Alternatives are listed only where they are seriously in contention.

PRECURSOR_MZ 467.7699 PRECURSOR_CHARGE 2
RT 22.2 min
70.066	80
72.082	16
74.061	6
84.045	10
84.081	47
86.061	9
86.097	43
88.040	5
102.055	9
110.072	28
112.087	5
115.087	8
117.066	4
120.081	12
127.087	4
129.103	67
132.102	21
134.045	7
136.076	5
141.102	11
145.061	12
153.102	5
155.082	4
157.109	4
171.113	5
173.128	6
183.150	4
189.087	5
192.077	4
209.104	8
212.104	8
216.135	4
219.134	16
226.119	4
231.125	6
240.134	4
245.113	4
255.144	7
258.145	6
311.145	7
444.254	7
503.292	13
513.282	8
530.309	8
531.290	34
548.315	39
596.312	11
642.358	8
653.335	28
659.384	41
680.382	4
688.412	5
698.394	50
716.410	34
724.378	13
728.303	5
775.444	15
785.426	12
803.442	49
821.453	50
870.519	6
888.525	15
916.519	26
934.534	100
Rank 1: RISSSKGSL
How sure: high
Modifications: none; Theoretical neutral mass: 933.5243 Da; Explained intensity: 47%; Cleavages seen: 5 of 8; Source protein: Keratin, type I cytoskeletal 10 (KRT10, P13645); Protein positions: 35-43; Observed mass: 933.525 Da
Ion assignments:
132.10,y1
219.13,y2
444.25,b4
531.29,b5
659.38,b6
716.41,b7
803.44,b8
258.15,y3-H2O
513.28,b5-H2O
642.36,b6-NH3
698.39,b7-H2O
785.43,b8-H2O
503.29,a5
688.41,a7
775.44,a8
934.53,parent
84.08,immonium K-NH3
86.10,immonium L/I
112.09,immonium R-NH3

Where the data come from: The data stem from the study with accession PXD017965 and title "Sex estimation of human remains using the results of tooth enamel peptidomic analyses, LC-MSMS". The sample comes from Homo sapiens. Recorded for this sample: material: tooth enamel (archaeological remains). Note that the peptides were measured with no protease digestion. Instrument used: Q Exactive.